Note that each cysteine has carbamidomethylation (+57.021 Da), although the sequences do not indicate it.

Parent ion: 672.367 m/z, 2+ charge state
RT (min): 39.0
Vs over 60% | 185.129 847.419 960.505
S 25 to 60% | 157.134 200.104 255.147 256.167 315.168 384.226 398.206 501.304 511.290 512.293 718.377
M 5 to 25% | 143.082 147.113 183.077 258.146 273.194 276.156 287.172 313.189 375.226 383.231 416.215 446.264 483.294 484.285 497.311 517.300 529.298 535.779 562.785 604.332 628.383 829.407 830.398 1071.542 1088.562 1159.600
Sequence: ALAQIENSAAVEK
Confidence in the match: 99%
Modifications: none
Intensity explained: 67%
Cleavages seen: 11 of 12
Protein's organism: Homo sapiens
Fragment matches:
mz,ion
847.42,y8
960.51,y9
185.13,b2
157.13,a2
200.10,internal AQ
718.38,y7
384.23,b4
256.17,b3
1159.60,y11
535.78,y10-H2O++
604.33,y6
446.26,y4
313.19,internal LAQ
276.16,y2
1071.54,y10-NH3
375.23,y3
1088.56,y10
258.15,y2-H2O
517.30,y5
829.41,y8-H2O
147.11,y1
143.08,internal AA
830.40,y8-NH3
497.31,b5

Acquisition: Sample origin: Homo sapiens. Which fragmentation method? HCD.